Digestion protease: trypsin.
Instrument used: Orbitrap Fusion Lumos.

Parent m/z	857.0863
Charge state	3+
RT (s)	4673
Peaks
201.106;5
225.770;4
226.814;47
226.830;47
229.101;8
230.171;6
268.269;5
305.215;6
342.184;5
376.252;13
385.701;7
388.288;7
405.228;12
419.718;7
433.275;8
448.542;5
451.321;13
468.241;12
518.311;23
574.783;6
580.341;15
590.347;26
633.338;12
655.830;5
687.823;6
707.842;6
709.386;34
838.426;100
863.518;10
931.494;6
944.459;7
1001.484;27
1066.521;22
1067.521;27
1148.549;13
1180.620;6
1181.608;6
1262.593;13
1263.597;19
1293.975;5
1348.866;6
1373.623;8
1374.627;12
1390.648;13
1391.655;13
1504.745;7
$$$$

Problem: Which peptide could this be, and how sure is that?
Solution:
  [TMTpro]-AGFEEPMLQNFGSSHDIMVR | 99%

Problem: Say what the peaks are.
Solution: 838.426 b5, 709.386 b4, 1001.484 y9, 1067.521 b7 13C, 518.311 y4, 1066.521 b7, 1263.597 y11 13C, 580.341 b3, 1262.593 y11, 376.252 b1, 1148.549 y10, 1391.655 y12 13C, 1390.648 y12, 1374.627 y12-NH3 13C, 405.228 y3, 633.338 y5, 229.101 internal PM, 433.275 b2, 1373.623 y12-NH3, 385.701 y6(2+), 944.459 y8, 305.215 tag ion, 574.783 y10(2+), 201.106 internal PM-CO, 342.184 internal PML

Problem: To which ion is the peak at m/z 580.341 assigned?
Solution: m/z 580.341 represents b3, namely the first 3 residues (AGF), charge 1+.

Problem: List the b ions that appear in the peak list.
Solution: b1, b2, b3, b4, b5 and b7.

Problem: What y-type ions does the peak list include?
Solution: y3, y4, y5, y6, y8, y9, y10, y11 and y12.